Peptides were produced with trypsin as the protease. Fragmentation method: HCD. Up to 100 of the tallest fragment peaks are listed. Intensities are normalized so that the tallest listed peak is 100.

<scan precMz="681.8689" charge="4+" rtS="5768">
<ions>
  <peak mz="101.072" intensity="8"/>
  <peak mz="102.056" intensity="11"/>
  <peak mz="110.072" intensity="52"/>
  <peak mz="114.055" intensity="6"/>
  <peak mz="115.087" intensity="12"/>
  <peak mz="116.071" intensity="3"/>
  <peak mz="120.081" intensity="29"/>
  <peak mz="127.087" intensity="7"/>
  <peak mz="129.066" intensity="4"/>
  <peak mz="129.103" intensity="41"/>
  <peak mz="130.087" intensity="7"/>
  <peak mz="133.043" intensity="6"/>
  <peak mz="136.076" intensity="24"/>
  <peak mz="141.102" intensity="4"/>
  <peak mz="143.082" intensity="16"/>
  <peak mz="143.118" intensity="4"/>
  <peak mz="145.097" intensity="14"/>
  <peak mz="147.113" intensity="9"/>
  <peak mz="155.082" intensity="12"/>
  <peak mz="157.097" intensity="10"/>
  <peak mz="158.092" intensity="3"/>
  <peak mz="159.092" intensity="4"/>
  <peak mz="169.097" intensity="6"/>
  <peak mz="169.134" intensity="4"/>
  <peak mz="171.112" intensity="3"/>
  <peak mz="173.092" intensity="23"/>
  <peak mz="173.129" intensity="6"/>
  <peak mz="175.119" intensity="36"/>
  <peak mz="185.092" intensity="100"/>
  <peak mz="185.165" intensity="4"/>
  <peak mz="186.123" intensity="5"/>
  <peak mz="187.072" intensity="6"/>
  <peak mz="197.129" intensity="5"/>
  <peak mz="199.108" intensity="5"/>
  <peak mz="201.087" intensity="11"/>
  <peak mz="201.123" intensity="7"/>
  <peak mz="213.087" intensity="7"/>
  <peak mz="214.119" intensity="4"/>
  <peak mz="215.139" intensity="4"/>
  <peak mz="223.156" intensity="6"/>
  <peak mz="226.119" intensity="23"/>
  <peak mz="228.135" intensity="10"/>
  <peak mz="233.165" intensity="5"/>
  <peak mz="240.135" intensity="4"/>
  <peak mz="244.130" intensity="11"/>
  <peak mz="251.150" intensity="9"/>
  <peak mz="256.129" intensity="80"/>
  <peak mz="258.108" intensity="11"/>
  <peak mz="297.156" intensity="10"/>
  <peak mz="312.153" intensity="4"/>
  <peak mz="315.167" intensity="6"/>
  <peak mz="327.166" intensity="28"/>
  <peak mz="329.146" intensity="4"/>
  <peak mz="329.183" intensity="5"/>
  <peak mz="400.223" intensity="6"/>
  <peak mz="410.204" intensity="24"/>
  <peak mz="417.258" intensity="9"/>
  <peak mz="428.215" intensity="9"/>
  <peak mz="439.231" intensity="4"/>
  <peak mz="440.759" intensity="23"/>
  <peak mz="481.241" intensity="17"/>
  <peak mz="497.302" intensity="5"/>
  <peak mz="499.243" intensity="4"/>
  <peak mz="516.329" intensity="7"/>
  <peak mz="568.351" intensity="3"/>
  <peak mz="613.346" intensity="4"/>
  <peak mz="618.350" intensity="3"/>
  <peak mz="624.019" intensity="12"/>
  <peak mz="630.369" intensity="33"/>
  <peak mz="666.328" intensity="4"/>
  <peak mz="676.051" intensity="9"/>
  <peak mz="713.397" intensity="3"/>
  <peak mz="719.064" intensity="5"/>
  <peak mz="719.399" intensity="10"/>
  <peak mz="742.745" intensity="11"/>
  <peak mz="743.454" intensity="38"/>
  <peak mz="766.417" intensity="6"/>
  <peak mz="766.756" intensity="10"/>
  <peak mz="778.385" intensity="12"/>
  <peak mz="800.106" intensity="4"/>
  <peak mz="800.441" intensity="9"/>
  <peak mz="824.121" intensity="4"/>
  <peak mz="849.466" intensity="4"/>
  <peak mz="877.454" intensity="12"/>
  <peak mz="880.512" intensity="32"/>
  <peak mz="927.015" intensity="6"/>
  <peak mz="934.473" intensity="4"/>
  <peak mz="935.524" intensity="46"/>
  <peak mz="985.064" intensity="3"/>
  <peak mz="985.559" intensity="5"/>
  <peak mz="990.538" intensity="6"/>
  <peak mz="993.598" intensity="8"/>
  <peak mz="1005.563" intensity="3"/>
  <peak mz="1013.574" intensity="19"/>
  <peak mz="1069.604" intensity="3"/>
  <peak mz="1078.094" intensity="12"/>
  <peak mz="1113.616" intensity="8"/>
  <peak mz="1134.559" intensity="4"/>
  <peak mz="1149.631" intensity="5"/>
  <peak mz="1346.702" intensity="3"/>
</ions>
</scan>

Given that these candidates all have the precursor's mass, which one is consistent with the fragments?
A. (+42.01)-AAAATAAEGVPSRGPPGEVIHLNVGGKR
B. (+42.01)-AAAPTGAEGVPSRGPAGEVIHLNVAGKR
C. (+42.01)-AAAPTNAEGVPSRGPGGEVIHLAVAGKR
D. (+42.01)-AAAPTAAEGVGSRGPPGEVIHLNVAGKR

The peptide is (+42.01)-AAAATAAEGVPSRGPPGEVIHLNVGGKR (A).

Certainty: very strong
Assigned peaks: {"immonium E": 102.06, "immonium H": 110.07, "b1": 114.06, "internal-AA-CO": 115.09, "internal-GP-CO": 127.09, "internal-AA": 143.08, "internal-AT-CO": 145.10, "internal-GP": 155.08, "a2": 157.10, "y1-NH3": 158.09, "internal-VP-CO": 169.13, "internal-AT": 173.09, "y1": 175.12, "b2": 185.09, "internal-GK": 186.12, "internal-EG": 187.07, "internal-VP": 197.13, "internal-AE": 201.09, "internal-NV": 214.12, "internal-IH-CO": 223.16, "internal-AAT-H2O": 226.12, "a3": 228.14, "internal-AAT": 244.13, "internal-IH": 251.15, "b3": 256.13, "internal-AEG": 258.11, "internal-AAAT": 315.17, "b4": 327.17, "internal-AAEG": 329.15, "a5": 400.22, "b5-H2O": 410.20, "y4": 417.26, "b5": 428.22, "y8^2": 440.76, "b6-H2O": 481.24, "y9^2": 497.30, "y5": 516.33, "y6-NH3": 613.35, "y18^3": 624.02, "y6": 630.37, "y20^3": 676.05, "y21^3": 719.06, "y21^3 13C": 719.40, "y22^3": 742.75, "y7": 743.45, "y23^3": 766.42, "y23^3 13C": 766.76, "y24^3": 800.11, "y24^3 13C": 800.44, "y8": 880.51, "y18-NH3^2": 927.02, "b11-H2O": 934.47, "y18^2": 935.52, "y19^2": 985.06, "y19^2 13C": 985.56, "y9": 993.60, "y20^2": 1013.57, "y21^2": 1078.09, "y22^2": 1113.62}